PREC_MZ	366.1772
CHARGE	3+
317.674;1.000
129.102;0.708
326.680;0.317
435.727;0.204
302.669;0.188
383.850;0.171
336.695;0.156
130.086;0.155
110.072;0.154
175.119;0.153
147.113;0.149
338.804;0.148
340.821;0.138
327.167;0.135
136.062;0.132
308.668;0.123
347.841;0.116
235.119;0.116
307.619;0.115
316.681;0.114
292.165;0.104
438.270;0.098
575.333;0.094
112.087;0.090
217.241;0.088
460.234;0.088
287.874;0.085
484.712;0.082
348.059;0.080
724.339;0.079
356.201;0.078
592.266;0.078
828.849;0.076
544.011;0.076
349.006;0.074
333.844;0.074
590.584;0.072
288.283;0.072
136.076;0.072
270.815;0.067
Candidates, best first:
- KDT(+79.97)PHYKK, probability 99%
Modified residues: phosphorylation on T3; Calculated monoisotopic mass: 1095.5114 Da; Explained intensity: 34%; Bonds covered: 5 of 7; Protein: Protein scribble homolog (SCRIB, Q14160); Residues: 605-612; Taxon: Homo sapiens
Marked peaks:
110.072	imm. H
129.102	y1-H2O
130.086	y1-NH3
136.076	imm. Y
147.113	y1
327.167	b3-H3PO4
336.695	y5(2+)
435.727	y7-H3PO4(2+)
438.270	y3
484.712	y7(2+)
575.333	y4
724.339	b6-H3PO4

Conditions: Sample species: Homo sapiens. Sample conditions: material: cultured cells (cell line). Acquisition was done on Q Exactive HF.